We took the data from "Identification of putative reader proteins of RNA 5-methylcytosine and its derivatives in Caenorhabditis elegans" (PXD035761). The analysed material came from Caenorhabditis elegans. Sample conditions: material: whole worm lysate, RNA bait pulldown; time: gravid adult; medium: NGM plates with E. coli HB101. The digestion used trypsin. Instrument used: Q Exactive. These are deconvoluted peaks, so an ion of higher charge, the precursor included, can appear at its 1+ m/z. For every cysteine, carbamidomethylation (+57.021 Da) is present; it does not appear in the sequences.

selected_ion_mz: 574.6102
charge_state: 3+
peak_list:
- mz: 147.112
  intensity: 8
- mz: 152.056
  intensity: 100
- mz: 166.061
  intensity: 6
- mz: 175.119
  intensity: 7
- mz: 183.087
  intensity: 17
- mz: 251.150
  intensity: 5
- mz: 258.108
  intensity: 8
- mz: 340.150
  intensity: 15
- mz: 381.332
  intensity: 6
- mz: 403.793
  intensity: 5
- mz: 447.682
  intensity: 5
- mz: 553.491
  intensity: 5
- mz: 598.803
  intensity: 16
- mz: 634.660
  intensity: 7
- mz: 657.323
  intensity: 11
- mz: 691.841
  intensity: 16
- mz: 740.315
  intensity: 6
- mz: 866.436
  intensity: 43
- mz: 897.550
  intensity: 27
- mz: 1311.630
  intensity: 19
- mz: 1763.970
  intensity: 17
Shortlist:
#1 [Gln->pyro-Glu]-QDLADAMKPHEIQDK [0.90]
Molecular formula: C73H116N20O26S | Error: -0.2 ppm | Intensity explained: 36% | Backbone bonds with an ion: 5 of 14 | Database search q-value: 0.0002 | Source protein: ADP-ribosylation factor 6 (arf-6, Q9U2S4) | Protein positions: 124-138 | Order taken from the database: Q1-L3, A6-K8, P9-D14
Interpreted peaks:
147.112 → y1
866.436 → y7
598.803 → y10^2+
1311.630 → y11
691.841 → y12^2+
340.150 → b3
258.108 → internal-ADA